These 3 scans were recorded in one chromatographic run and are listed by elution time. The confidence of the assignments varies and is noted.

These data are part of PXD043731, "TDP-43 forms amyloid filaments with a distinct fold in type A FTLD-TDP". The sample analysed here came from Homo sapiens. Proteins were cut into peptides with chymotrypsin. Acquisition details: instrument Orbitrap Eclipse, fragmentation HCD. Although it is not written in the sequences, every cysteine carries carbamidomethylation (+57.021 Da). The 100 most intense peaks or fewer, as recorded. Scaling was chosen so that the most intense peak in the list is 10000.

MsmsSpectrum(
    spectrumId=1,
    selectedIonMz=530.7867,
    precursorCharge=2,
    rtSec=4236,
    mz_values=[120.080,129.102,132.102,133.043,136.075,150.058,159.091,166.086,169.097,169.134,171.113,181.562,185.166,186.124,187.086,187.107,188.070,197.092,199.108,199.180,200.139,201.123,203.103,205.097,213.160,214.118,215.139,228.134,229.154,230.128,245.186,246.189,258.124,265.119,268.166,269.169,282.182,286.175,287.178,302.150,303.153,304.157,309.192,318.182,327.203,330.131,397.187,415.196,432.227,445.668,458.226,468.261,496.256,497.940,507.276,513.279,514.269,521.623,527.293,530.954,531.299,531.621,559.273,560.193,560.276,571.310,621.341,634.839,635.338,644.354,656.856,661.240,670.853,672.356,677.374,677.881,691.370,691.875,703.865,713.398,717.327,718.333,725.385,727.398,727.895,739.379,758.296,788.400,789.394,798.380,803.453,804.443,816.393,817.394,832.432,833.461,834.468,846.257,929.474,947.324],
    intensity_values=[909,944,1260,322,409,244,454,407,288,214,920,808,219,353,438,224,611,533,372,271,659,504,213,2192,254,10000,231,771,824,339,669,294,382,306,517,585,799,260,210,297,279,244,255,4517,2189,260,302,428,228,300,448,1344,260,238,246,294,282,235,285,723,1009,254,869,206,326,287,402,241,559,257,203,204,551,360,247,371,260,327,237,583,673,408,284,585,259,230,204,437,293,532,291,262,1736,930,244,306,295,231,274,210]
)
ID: AWTKDDVIL - moderate, 70%; alternatively other - very weak, 30%
Measured neutral mass: 1059.559 Da
Ion assignments: 816.393 (b7), 132.102 (y1), 817.394 (b7 M+1), 717.327 (b6), 245.186 (y2), 798.380 (b7-H2O), 159.091 (immonium W), 788.400 (a7), 718.333 (b6 M+1), 258.124 (b2), 230.128 (a2), 803.453 (y7), 929.474 (b8)

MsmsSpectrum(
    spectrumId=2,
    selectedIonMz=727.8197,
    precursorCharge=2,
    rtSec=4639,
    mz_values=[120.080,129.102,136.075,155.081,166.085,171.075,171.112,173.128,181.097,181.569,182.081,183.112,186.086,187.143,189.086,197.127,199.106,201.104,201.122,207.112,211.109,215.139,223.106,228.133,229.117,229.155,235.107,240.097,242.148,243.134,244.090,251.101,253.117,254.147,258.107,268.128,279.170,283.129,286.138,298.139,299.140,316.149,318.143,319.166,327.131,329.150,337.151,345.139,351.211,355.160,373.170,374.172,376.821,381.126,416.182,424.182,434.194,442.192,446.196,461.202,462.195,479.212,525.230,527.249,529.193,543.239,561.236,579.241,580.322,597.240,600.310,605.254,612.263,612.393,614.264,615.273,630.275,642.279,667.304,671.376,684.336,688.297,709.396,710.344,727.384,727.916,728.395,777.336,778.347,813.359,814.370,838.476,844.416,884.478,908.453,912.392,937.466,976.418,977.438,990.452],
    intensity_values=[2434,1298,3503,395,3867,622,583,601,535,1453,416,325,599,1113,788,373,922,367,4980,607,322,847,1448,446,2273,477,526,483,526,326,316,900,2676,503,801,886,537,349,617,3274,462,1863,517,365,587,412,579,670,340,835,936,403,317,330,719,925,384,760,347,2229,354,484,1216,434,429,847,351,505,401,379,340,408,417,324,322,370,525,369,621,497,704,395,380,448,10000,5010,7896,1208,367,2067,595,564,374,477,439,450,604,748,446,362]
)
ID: DLSYYPTSSSTSF - very strong, 98%
Precursor error: -0.0 ppm; Source protein: Emerin (EMD, P50402); Measured neutral mass: 1453.625 Da; Order not fixed by the main ion series: D1-L2, P6-T11
Ion assignments: 201.122 (a2), 166.085 (y1), 136.075 (immonium Y), 298.139 (b3-H2O), 253.117 (y2), 120.080 (immonium F), 229.117 (b2), 461.202 (b4-H2O), 813.359 (y8), 316.149 (b3), 223.106 (int SY-CO), 525.230 (int YYPT), 373.170 (int PTSS), 424.182 (int YYP), 199.106 (int PT), 251.101 (int SY), 268.128 (int PTS-H2O), 189.086 (int TS), 976.418 (y9), 171.075 (int TS-H2O), 286.138 (int PTS), 327.131 (int YY), 171.112 (int PT-CO), 181.097 (int PT-H2O), 235.107 (y2-H2O), 479.212 (b4), 299.140 (int YY-CO), 527.249 (int LSYY), 374.172 (int PTSS M+1), 642.279 (b5), 211.109 (b2-H2O)

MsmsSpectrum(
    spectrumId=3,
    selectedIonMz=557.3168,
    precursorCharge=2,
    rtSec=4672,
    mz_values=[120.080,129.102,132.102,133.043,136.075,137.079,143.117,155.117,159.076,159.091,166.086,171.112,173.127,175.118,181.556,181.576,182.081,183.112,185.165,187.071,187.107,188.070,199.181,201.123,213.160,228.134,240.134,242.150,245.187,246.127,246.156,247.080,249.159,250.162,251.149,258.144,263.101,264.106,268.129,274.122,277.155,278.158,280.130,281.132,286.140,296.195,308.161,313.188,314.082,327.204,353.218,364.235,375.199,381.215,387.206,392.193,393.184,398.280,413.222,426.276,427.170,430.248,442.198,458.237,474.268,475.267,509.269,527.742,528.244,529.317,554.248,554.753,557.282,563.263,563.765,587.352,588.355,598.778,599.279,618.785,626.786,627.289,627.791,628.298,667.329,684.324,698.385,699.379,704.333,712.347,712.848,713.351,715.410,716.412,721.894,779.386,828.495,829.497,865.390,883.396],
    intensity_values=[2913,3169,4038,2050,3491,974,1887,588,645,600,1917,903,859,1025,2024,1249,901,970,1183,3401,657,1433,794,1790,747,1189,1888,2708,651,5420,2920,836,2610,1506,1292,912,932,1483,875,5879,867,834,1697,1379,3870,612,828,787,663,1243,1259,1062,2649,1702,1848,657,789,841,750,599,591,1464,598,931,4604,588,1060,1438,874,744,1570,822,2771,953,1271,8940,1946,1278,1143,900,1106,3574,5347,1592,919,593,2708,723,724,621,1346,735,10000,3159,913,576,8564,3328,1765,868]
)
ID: EGVLQLVEAR - strong, 90%
Precursor error: +0.1 ppm; Measured neutral mass: 1112.619 Da; Order not fixed by the main ion series: E1-G2
Ion assignments: 715.410 (y6), 587.352 (y5), 828.495 (y7), 474.268 (y4), 286.140 (b3), 187.071 (b2), 829.497 (y7 M+1), 716.412 (y6 M+1), 246.156 (y2), 698.385 (y6-NH3), 375.199 (y3), 588.355 (y5 M+1), 381.215 (b4-H2O), 509.269 (b5-H2O), 175.118 (y1), 258.144 (a3), 268.129 (b3-H2O), 159.076 (a2)